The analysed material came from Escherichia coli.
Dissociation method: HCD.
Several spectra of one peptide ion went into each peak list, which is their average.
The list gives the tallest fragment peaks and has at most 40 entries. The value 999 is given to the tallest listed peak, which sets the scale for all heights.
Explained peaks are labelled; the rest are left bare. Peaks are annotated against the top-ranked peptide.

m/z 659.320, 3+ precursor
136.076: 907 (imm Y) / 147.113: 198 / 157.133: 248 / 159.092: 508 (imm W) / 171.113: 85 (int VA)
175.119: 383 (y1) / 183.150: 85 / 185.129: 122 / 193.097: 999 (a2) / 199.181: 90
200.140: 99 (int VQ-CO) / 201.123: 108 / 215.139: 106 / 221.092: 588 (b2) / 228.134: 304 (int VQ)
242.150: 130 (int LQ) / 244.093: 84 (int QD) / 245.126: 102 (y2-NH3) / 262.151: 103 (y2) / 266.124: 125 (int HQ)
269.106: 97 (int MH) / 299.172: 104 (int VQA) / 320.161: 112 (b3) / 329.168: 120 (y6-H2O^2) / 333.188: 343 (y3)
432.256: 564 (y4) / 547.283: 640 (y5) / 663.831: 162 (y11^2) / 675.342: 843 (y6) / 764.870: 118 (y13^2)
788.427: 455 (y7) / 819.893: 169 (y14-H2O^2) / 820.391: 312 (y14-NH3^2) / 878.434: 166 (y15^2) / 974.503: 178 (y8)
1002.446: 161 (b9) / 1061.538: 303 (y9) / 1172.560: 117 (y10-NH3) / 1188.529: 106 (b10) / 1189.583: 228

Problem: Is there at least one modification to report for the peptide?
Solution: None to report.

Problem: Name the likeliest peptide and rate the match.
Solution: GYVQAMHQSWLQDVASR (very high)

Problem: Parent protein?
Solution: Ribosome-associated ATPase (rbbA, P37624), residues 672 to 688.

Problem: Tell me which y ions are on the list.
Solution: y1, y2, y3, y4, y5, y6, y7, y8, y9, y11, y13 and y15.

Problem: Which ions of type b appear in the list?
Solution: b2, b3, b9 and b10.